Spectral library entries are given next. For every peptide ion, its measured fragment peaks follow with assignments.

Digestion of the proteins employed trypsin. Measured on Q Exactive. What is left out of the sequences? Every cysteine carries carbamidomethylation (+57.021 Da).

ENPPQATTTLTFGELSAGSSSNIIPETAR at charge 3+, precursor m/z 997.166
- m/z 215.139 intensidad 3.3 = internal-TL
- m/z 226.083 intensidad 2.9 = b2-H2O
- m/z 244.093 intensidad 4.6 = b2
- m/z 245.077 intensidad 3.1
- m/z 246.128 intensidad 11.3
- m/z 246.157 intensidad 2.1 = y2
- m/z 274.122 intensidad 4.1
- m/z 314.209 intensidad 3.0
- m/z 323.172 intensidad 5.9 = internal-PPQ
- m/z 334.139 intensidad 2.9 = internal-FGE
- m/z 347.203 intensidad 5.2 = y3
- m/z 394.209 intensidad 4.4 = internal-PPQA
- m/z 397.209 intensidad 5.2
- m/z 403.164 intensidad 7.6
- m/z 435.189 intensidad 2.0 = internal-TFGE
- m/z 451.230 intensidad 1.5
- m/z 474.203 intensidad 4.1
- m/z 477.246 intensidad 2.5
- m/z 487.252 intensidad 1.7
- m/z 495.257 intensidad 4.8 = internal-PPQAT
- m/z 510.294 intensidad 2.3
- m/z 546.252 intensidad 2.2
- m/z 556.271 intensidad 6.9 = y5-NH3
- m/z 558.292 intensidad 1.9
- m/z 573.299 intensidad 100.0 = y5
- m/z 596.303 intensidad 1.6 = internal-PPQATT
- m/z 619.286 intensidad 2.9 = b6-H2O
- m/z 620.269 intensidad 2.0 = b6-NH3
- m/z 623.315 intensidad 1.9
- m/z 637.295 intensidad 1.9 = b6
- m/z 661.330 intensidad 2.4
- m/z 686.383 intensidad 24.6 = y6
- m/z 697.334 intensidad 2.9
- m/z 704.322 intensidad 2.5
- m/z 720.333 intensidad 1.7 = b7-H2O
- m/z 733.373 intensidad 1.3
- m/z 735.381 intensidad 1.4
- m/z 792.426 intensidad 3.3
- m/z 796.397 intensidad 1.6
- m/z 799.470 intensidad 7.2 = y7
- m/z 810.440 intensidad 4.4
- m/z 817.407 intensidad 1.8
- m/z 893.471 intensidad 5.3
- m/z 907.532 intensidad 1.4
- m/z 911.487 intensidad 9.3
- m/z 913.512 intensidad 12.0 = y8
- m/z 922.428 intensidad 1.3 = b9-H2O
- m/z 940.442 intensidad 2.5 = b9
- m/z 960.477 intensidad 1.3 = y19-NH3++
- m/z 967.518 intensidad 4.1
- m/z 968.512 intensidad 4.4
- m/z 1000.544 intensidad 17.1 = y9
- m/z 1017.502 intensidad 2.4
- m/z 1022.516 intensidad 1.3
- m/z 1035.513 intensidad 2.6 = b10-H2O
- m/z 1036.506 intensidad 3.4
- m/z 1040.546 intensidad 6.6
- m/z 1047.506 intensidad 4.8
- m/z 1053.521 intensidad 8.2 = b10
- m/z 1058.551 intensidad 2.2
- m/z 1087.572 intensidad 17.7 = y10
- m/z 1111.514 intensidad 4.3
- m/z 1115.573 intensidad 1.4
- m/z 1130.573 intensidad 9.5
- m/z 1136.552 intensidad 5.3 = b11-H2O
- m/z 1154.571 intensidad 6.1 = b11
- m/z 1174.605 intensidad 14.7 = y11
- m/z 1179.547 intensidad 1.9
- m/z 1210.590 intensidad 2.6
- m/z 1213.612 intensidad 2.0 = y12-H2O
- m/z 1214.605 intensidad 3.5 = y12-NH3
- m/z 1226.602 intensidad 2.2
- m/z 1231.629 intensidad 43.5 = y12
- m/z 1244.612 intensidad 9.4
- m/z 1265.590 intensidad 5.8
- m/z 1266.579 intensidad 9.3
- m/z 1277.647 intensidad 10.2
- m/z 1281.627 intensidad 1.4
- m/z 1283.640 intensidad 2.0
- m/z 1284.643 intensidad 2.3
- m/z 1301.644 intensidad 2.9 = b12
- m/z 1302.664 intensidad 16.9 = y13
- m/z 1338.637 intensidad 2.5
- m/z 1357.705 intensidad 1.3
- m/z 1358.683 intensidad 1.9
- m/z 1371.692 intensidad 1.8 = y14-H2O
- m/z 1389.700 intensidad 19.7 = y14
- m/z 1444.743 intensidad 3.9
- m/z 1447.736 intensidad 5.9
- m/z 1453.668 intensidad 5.6
- m/z 1487.703 intensidad 4.2 = b14
- m/z 1502.773 intensidad 3.7 = y15
- m/z 1518.777 intensidad 4.7
- m/z 1543.435 intensidad 4.5
- m/z 1582.712 intensidad 2.7
- m/z 1590.824 intensidad 2.0
- m/z 1688.838 intensidad 2.3 = y17
- m/z 1719.879 intensidad 1.5
- m/z 2061.010 intensidad 7.8
- m/z 2419.593 intensidad 1.4
Confidence: very strong

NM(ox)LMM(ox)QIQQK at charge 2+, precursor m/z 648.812
- m/z 97.957 intensidad 1.1
- m/z 100.658 intensidad 2.4
- m/z 101.071 intensidad 1.3 = imm(Q)
- m/z 115.050 intensidad 2.4
- m/z 120.081 intensidad 4.8
- m/z 129.102 intensidad 20.5 = y1-H2O
- m/z 130.087 intensidad 9.1 = y1-NH3
- m/z 132.081 intensidad 4.3
- m/z 136.076 intensidad 1.8
- m/z 147.113 intensidad 27.7 = y1
- m/z 165.103 intensidad 3.0
- m/z 170.092 intensidad 3.7
- m/z 175.119 intensidad 4.0
- m/z 181.061 intensidad 7.4
- m/z 187.087 intensidad 6.8
- m/z 198.087 intensidad 1.7 = b2-CH4SO
- m/z 199.111 intensidad 7.3
- m/z 199.181 intensidad 4.6
- m/z 226.119 intensidad 4.4
- m/z 227.176 intensidad 10.0
- m/z 229.118 intensidad 1.9
- m/z 239.150 intensidad 2.2
- m/z 240.134 intensidad 3.3
- m/z 244.129 intensidad 4.4
- m/z 245.059 intensidad 3.7 = b2-NH3
- m/z 245.113 intensidad 3.4
- m/z 246.124 intensidad 38.8
- m/z 257.161 intensidad 6.0 = y2-H2O
- m/z 258.145 intensidad 10.9 = y2-NH3
- m/z 259.122 intensidad 4.1
- m/z 262.086 intensidad 11.9 = b2
- m/z 262.140 intensidad 61.7
- m/z 269.063 intensidad 1.0
- m/z 270.145 intensidad 6.8
- m/z 274.118 intensidad 100.0
- m/z 275.171 intensidad 10.3 = y2
- m/z 276.103 intensidad 1.4
- m/z 276.135 intensidad 10.7
- m/z 311.171 intensidad 1.3 = b3-CH4SO
- m/z 357.214 intensidad 4.1
- m/z 368.193 intensidad 1.0
- m/z 374.244 intensidad 3.1
- m/z 375.170 intensidad 4.7 = b3
- m/z 375.224 intensidad 62.9
- m/z 385.219 intensidad 2.1 = y3-H2O
- m/z 386.204 intensidad 4.2 = y3-NH3
- m/z 387.203 intensidad 13.9
- m/z 389.219 intensidad 2.1
- m/z 391.270 intensidad 1.9
- m/z 397.636 intensidad 1.3
- m/z 397.666 intensidad 1.0
- m/z 415.195 intensidad 1.4
- m/z 422.241 intensidad 18.5
- m/z 456.221 intensidad 1.0
- m/z 484.216 intensidad 1.3
- m/z 502.231 intensidad 9.2
- m/z 516.314 intensidad 4.7 = y4
- m/z 520.227 intensidad 1.5
- m/z 535.251 intensidad 1.1
- m/z 535.324 intensidad 5.1
- m/z 546.503 intensidad 1.0
- m/z 561.304 intensidad 12.4
- m/z 627.346 intensidad 2.1 = y5-NH3
- m/z 630.325 intensidad 2.8
- m/z 639.327 intensidad 1.3
- m/z 644.372 intensidad 1.9 = y5
- m/z 673.738 intensidad 1.7
- m/z 727.408 intensidad 6.1 = y6-CH4SO
- m/z 791.408 intensidad 5.4 = y6
- m/z 832.186 intensidad 1.3
- m/z 841.422 intensidad 1.5
- m/z 858.452 intensidad 8.1 = y7-CH4SO
- m/z 922.442 intensidad 6.5 = y7
- m/z 971.530 intensidad 5.6 = y8-CH4SO
Confidence: strong

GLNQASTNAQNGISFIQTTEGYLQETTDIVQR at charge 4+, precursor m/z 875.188
- m/z 240.096 intensidad 1.6
- m/z 242.150 intensidad 19.1 = internal-IQ
- m/z 243.109 intensidad 5.5 = internal-NQ
- m/z 251.103 intensidad 3.5
- m/z 252.097 intensidad 1.1
- m/z 258.109 intensidad 3.0 = internal-QE
- m/z 261.158 intensidad 3.1 = internal-FI
- m/z 265.119 intensidad 3.7
- m/z 269.126 intensidad 2.4
- m/z 270.110 intensidad 3.4 = internal-TEG-H2O
- m/z 277.154 intensidad 2.0 = internal-YL
- m/z 285.157 intensidad 3.7 = b3
- m/z 288.119 intensidad 2.5 = internal-TEG
- m/z 299.172 intensidad 2.6
- m/z 302.182 intensidad 2.1
- m/z 302.899 intensidad 1.7
- m/z 303.179 intensidad 20.3 = y2
- m/z 314.147 intensidad 4.0 = internal-NQA
- m/z 347.209 intensidad 1.8
- m/z 369.178 intensidad 2.3
- m/z 386.190 intensidad 2.3
- m/z 386.212 intensidad 7.2
- m/z 386.239 intensidad 9.1
- m/z 386.276 intensidad 9.7
- m/z 386.327 intensidad 3.4
- m/z 387.529 intensidad 2.0
- m/z 389.219 intensidad 5.4 = internal-FIQ
- m/z 403.318 intensidad 2.2
- m/z 411.187 intensidad 2.3
- m/z 413.214 intensidad 5.8 = b4
- m/z 416.262 intensidad 29.8
- m/z 422.205 intensidad 4.1
- m/z 427.471 intensidad 2.3
- m/z 428.183 intensidad 2.3
- m/z 439.230 intensidad 2.5
- m/z 450.200 intensidad 4.2
- m/z 467.225 intensidad 3.2 = b5-NH3
- m/z 476.251 intensidad 3.2 = internal-SFIQ
- m/z 484.253 intensidad 13.6 = b5
- m/z 497.237 intensidad 2.7
- m/z 502.226 intensidad 2.6
- m/z 515.331 intensidad 48.7 = y4
- m/z 536.280 intensidad 3.1 = y9-H2O++
- m/z 545.789 intensidad 2.8
- m/z 553.272 intensidad 4.7 = b6-H2O
- m/z 571.286 intensidad 8.0 = b6
- m/z 630.358 intensidad 37.8 = y5
- m/z 682.795 intensidad 2.7
- m/z 731.405 intensidad 51.0 = y6
- m/z 761.384 intensidad 3.9
- m/z 786.377 intensidad 4.3 = b8
- m/z 791.397 intensidad 3.0
- m/z 830.857 intensidad 3.1
- m/z 832.453 intensidad 82.9 = y7
- m/z 838.262 intensidad 3.2
- m/z 856.383 intensidad 2.9
- m/z 857.404 intensidad 6.9 = b9
- m/z 860.447 intensidad 3.4
- m/z 884.427 intensidad 2.7
- m/z 928.997 intensidad 2.8
- m/z 931.472 intensidad 4.4
- m/z 943.484 intensidad 19.7 = y8-H2O
- m/z 961.495 intensidad 100.0 = y8
- m/z 968.445 intensidad 4.3 = b10-NH3
- m/z 985.464 intensidad 5.2 = b10
- m/z 1054.516 intensidad 5.9
- m/z 1071.542 intensidad 13.5 = y18++
- m/z 1072.526 intensidad 40.0 = y9-NH3
- m/z 1089.554 intensidad 95.8 = y9
- m/z 1100.494 intensidad 3.7
- m/z 1157.516 intensidad 11.9
- m/z 1185.625 intensidad 4.5 = y10-NH3
- m/z 1202.642 intensidad 52.5 = y10
- m/z 1204.638 intensidad 4.7
- m/z 1270.606 intensidad 5.9
- m/z 1339.618 intensidad 9.3 = b14-NH3
- m/z 1365.711 intensidad 12.0 = y11
- m/z 1395.906 intensidad 4.3
- m/z 1452.729 intensidad 28.9
- m/z 1544.834 intensidad 14.4
- m/z 1545.073 intensidad 23.8
- m/z 1545.428 intensidad 7.7
- m/z 1564.761 intensidad 5.5
- m/z 1581.767 intensidad 25.9
- m/z 1652.814 intensidad 16.8 = y14
- m/z 1734.866 intensidad 5.1
- m/z 1751.869 intensidad 10.8
- m/z 1878.947 intensidad 4.9
Confidence: strong

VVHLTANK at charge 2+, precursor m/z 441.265
- m/z 65.096 intensidad 1.7
- m/z 65.098 intensidad 2.6
- m/z 70.066 intensidad 6.9
- m/z 72.082 intensidad 60.2 = imm(V)
- m/z 74.061 intensidad 6.0 = imm(T)
- m/z 84.045 intensidad 7.5
- m/z 84.081 intensidad 44.4 = imm(K-NH3)
- m/z 86.097 intensidad 20.0 = imm(L/I)
- m/z 87.056 intensidad 3.3 = imm(N)
- m/z 97.115 intensidad 2.1
- m/z 101.072 intensidad 11.2
- m/z 102.055 intensidad 2.0
- m/z 110.071 intensidad 80.7 = imm(H)
- m/z 120.081 intensidad 46.7
- m/z 129.102 intensidad 66.4 = y1-H2O
- m/z 130.087 intensidad 15.2 = y1-NH3
- m/z 136.076 intensidad 2.0
- m/z 138.066 intensidad 5.1
- m/z 147.113 intensidad 17.6 = y1
- m/z 151.350 intensidad 2.1
- m/z 157.133 intensidad 7.0
- m/z 158.093 intensidad 2.8
- m/z 165.102 intensidad 3.1
- m/z 166.061 intensidad 4.4
- m/z 171.149 intensidad 36.5 = a2
- m/z 173.092 intensidad 2.7 = internal-TA
- m/z 175.120 intensidad 6.8
- m/z 191.118 intensidad 39.3
- m/z 199.144 intensidad 3.7 = b2
- m/z 200.045 intensidad 11.5
- m/z 219.113 intensidad 1.7
- m/z 223.156 intensidad 17.7 = internal-HL-CO
- m/z 225.098 intensidad 2.8
- m/z 226.119 intensidad 15.7
- m/z 234.146 intensidad 6.6
- m/z 237.135 intensidad 4.2 = internal-VH
- m/z 243.147 intensidad 2.0 = y2-H2O
- m/z 244.130 intensidad 8.5 = y2-NH3
- m/z 251.150 intensidad 27.2 = internal-HL
- m/z 252.110 intensidad 3.8
- m/z 261.156 intensidad 13.9 = y2
- m/z 268.975 intensidad 1.8
- m/z 269.100 intensidad 1.9
- m/z 273.133 intensidad 1.9
- m/z 274.119 intensidad 1.9
- m/z 290.162 intensidad 3.8
- m/z 292.214 intensidad 2.3
- m/z 301.129 intensidad 7.5
- m/z 308.174 intensidad 1.8
- m/z 318.194 intensidad 3.3 = b3-H2O
- m/z 322.188 intensidad 3.2
- m/z 323.154 intensidad 2.7
- m/z 324.677 intensidad 2.6
- m/z 332.193 intensidad 6.6 = y3
- m/z 333.190 intensidad 2.0 = y6-H2O++
- m/z 336.203 intensidad 31.4 = b3
- m/z 340.677 intensidad 2.5
- m/z 345.662 intensidad 1.9
- m/z 352.198 intensidad 6.0 = internal-HLT
- m/z 353.195 intensidad 3.0
- m/z 371.204 intensidad 9.4
- m/z 388.163 intensidad 3.4
- m/z 391.731 intensidad 2.6 = y7++
- m/z 394.353 intensidad 2.0
- m/z 394.375 intensidad 2.1
- m/z 394.399 intensidad 2.9
- m/z 394.425 intensidad 3.5
- m/z 394.458 intensidad 4.4
- m/z 394.490 intensidad 2.7
- m/z 394.572 intensidad 3.8
- m/z 397.275 intensidad 2.2
- m/z 398.958 intensidad 2.5
- m/z 405.224 intensidad 2.1
- m/z 405.703 intensidad 2.9
- m/z 412.163 intensidad 5.2
- m/z 415.229 intensidad 3.3 = y4-H2O
- m/z 419.763 intensidad 1.9
- m/z 423.236 intensidad 10.4 = internal-HLTA
- m/z 429.189 intensidad 3.5
- m/z 433.240 intensidad 29.6 = y4
- m/z 446.272 intensidad 9.2
- m/z 473.382 intensidad 2.1
- m/z 528.316 intensidad 2.6 = y5-H2O
- m/z 534.268 intensidad 9.0
- m/z 537.279 intensidad 7.3
- m/z 538.264 intensidad 4.4
- m/z 546.325 intensidad 32.4 = y5
- m/z 550.336 intensidad 3.0 = b5
- m/z 560.318 intensidad 30.1
- m/z 603.362 intensidad 2.9 = b6-H2O
- m/z 605.188 intensidad 2.7
- m/z 644.317 intensidad 4.7
- m/z 645.299 intensidad 5.5
- m/z 662.329 intensidad 5.7
- m/z 667.369 intensidad 3.3
- m/z 683.382 intensidad 100.0 = y6
- m/z 697.374 intensidad 40.9
- m/z 771.456 intensidad 3.4
- m/z 782.447 intensidad 3.1 = y7
- m/z 898.015 intensidad 3.4
Confidence: very strong

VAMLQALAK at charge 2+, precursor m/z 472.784
- m/z 70.066 intensidad 3.5
- m/z 72.047 intensidad 1.8
- m/z 72.081 intensidad 100.0 = imm(V)
- m/z 72.117 intensidad 1.1
- m/z 74.061 intensidad 2.3
- m/z 84.045 intensidad 2.1 = imm(Q-NH3)
- m/z 84.081 intensidad 11.2 = imm(K-NH3)
- m/z 86.097 intensidad 32.0 = imm(L/I)
- m/z 87.056 intensidad 1.2
- m/z 97.625 intensidad 1.3
- m/z 97.629 intensidad 1.5
- m/z 101.071 intensidad 4.2 = imm(Q)
- m/z 102.055 intensidad 1.3
- m/z 104.053 intensidad 14.5 = imm(M)
- m/z 110.072 intensidad 6.3
- m/z 120.081 intensidad 12.0
- m/z 126.091 intensidad 5.8
- m/z 127.086 intensidad 1.5
- m/z 129.103 intensidad 9.2 = y1-H2O
- m/z 130.087 intensidad 9.0 = y1-NH3
- m/z 136.076 intensidad 31.6
- m/z 141.102 intensidad 2.8
- m/z 143.118 intensidad 24.3 = a2
- m/z 147.076 intensidad 1.3
- m/z 147.113 intensidad 12.4 = y1
- m/z 157.061 intensidad 1.4
- m/z 171.113 intensidad 17.3 = b2
- m/z 175.090 intensidad 2.2 = internal-AM-CO
- m/z 175.119 intensidad 4.4
- m/z 185.129 intensidad 1.6 = internal-AL
- m/z 185.165 intensidad 15.6
- m/z 187.144 intensidad 2.6
- m/z 199.960 intensidad 1.0
- m/z 200.103 intensidad 2.2 = internal-QA
- m/z 203.085 intensidad 1.2 = internal-AM
- m/z 207.112 intensidad 2.0
- m/z 213.160 intensidad 3.5
- m/z 215.139 intensidad 1.8
- m/z 217.137 intensidad 6.0 = internal-ML-CO
- m/z 218.150 intensidad 4.8 = y2
- m/z 225.098 intensidad 1.4
- m/z 228.098 intensidad 1.7
- m/z 235.144 intensidad 7.1
- m/z 237.123 intensidad 1.9
- m/z 242.150 intensidad 3.8 = internal-LQ
- m/z 243.134 intensidad 1.2
- m/z 245.132 intensidad 1.3 = internal-ML
- m/z 257.132 intensidad 2.4
- m/z 260.197 intensidad 1.8
- m/z 272.172 intensidad 3.5
- m/z 283.144 intensidad 4.3
- m/z 284.197 intensidad 1.6
- m/z 302.153 intensidad 1.7 = b3
- m/z 304.095 intensidad 2.9
- m/z 310.176 intensidad 3.0
- m/z 313.187 intensidad 7.8 = internal-LQA
- m/z 316.169 intensidad 1.3 = internal-AML
- m/z 317.218 intensidad 7.1
- m/z 331.234 intensidad 4.7 = y3
- m/z 354.141 intensidad 1.5
- m/z 367.198 intensidad 1.5
- m/z 373.190 intensidad 3.4 = internal-MLQ
- m/z 373.255 intensidad 2.5
- m/z 384.224 intensidad 2.0 = internal-QALA
- m/z 389.186 intensidad 1.0
- m/z 402.271 intensidad 6.9 = y4
- m/z 417.180 intensidad 1.8
- m/z 430.302 intensidad 2.9
- m/z 431.203 intensidad 1.6
- m/z 444.227 intensidad 8.7 = internal-AMLQ
- m/z 512.322 intensidad 3.2
- m/z 513.302 intensidad 5.1 = y5-NH3
- m/z 515.263 intensidad 2.5
- m/z 530.330 intensidad 8.3 = y5
- m/z 543.359 intensidad 1.3
- m/z 545.329 intensidad 2.0
- m/z 574.288 intensidad 1.3
- m/z 588.242 intensidad 2.1
- m/z 599.337 intensidad 3.4
- m/z 615.384 intensidad 2.8
- m/z 628.348 intensidad 1.7
- m/z 643.413 intensidad 17.1 = y6
- m/z 659.277 intensidad 1.5
- m/z 676.369 intensidad 2.1
- m/z 694.377 intensidad 2.0
- m/z 728.463 intensidad 1.2
- m/z 733.391 intensidad 13.2
- m/z 774.456 intensidad 16.3 = y7
- m/z 831.438 intensidad 3.9
- m/z 845.491 intensidad 11.6 = y8
- m/z 1005.500 intensidad 3.2
- m/z 1083.562 intensidad 2.7
Confidence: very strong